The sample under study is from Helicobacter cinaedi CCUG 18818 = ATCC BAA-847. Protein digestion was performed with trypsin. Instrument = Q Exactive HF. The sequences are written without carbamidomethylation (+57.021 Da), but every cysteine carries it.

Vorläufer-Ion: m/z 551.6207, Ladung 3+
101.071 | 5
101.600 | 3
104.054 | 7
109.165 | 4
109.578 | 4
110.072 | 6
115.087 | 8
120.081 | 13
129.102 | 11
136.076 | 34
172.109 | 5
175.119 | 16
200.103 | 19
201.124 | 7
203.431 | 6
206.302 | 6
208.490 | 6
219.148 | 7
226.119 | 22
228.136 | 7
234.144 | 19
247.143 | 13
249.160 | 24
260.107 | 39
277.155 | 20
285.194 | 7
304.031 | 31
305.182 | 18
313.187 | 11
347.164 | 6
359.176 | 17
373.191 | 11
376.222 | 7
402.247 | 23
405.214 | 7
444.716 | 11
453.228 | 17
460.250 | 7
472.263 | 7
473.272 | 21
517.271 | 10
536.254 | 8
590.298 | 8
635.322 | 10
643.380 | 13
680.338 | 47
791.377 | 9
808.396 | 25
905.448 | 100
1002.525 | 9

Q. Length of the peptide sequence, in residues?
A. Its length is 13 residues.

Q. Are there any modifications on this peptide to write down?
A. No, there is none to report.

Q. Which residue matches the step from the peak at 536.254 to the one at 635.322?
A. The difference is 99.068, which corresponds to valine (V), residue mass 99.068.

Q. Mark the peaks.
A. 101.071 is immonium Q, 104.054 is immonium M, 136.076 is immonium Y, 175.119 is y1, 226.119 is int. PQ, 228.136 is int. QV, 249.160 is a2, 260.107 is int. MQ, 277.155 is b2, 359.176 is int. MQV, 373.191 is int. LMQ, 402.247 is y3, 444.716 is y7-NH3²⁺, 453.228 is y7²⁺, 472.263 is int. LMQV, 517.271 is y4, 536.254 is b4, 635.322 is b5, 680.338 is y5, 791.377 is y6-NH3, 808.396 is y6, 905.448 is y7

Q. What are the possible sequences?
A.
1. YLMQVIPQYDNIR (prob. 99%)

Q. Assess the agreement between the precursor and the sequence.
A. Computed m/z 551.6203, giving +0.6 ppm error.

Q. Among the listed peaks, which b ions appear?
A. b2, b4 and b5.

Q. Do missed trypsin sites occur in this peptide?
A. Missed sites: 0.